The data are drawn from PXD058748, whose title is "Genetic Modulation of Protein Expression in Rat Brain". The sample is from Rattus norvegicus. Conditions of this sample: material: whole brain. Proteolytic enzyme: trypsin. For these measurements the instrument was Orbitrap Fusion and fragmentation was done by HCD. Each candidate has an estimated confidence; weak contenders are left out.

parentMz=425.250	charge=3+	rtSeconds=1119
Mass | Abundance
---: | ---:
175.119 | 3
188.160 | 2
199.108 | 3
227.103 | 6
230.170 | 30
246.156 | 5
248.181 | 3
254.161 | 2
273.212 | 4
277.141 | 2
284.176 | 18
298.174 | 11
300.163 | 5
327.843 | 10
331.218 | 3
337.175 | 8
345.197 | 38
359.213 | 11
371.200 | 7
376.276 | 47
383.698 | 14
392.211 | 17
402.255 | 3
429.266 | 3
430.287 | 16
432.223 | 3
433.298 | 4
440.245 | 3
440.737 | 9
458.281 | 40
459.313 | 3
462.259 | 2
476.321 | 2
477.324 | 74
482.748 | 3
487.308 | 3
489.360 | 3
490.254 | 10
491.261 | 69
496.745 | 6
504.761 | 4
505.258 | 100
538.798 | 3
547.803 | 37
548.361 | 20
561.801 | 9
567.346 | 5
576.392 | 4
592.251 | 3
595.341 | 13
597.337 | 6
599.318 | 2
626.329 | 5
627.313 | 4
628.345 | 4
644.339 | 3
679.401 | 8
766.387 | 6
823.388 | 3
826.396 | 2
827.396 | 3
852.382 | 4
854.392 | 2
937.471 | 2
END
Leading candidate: (+229.16)-DIHMATK(+229.16)
ID confidence: 99%
Modified residues: a TMT 6/10/11-plex tag on the N-terminus and a TMT 6/10/11-plex tag on K7; Elemental formula: C50[13C]8H98N12[15N]2O15S; Bond coverage: 6 of 6; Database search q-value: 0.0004; Measured neutral mass: 1272.728 Da
Identified fragments: y1 (376.276); y2 (477.324); y3 (548.361); y4 (679.401); b1 (345.197); b2 (458.281); b3 (595.341); b3 2+ (298.174); y2-H2O (459.313); a2 (430.287); a3 (567.346); tag ion (230.170)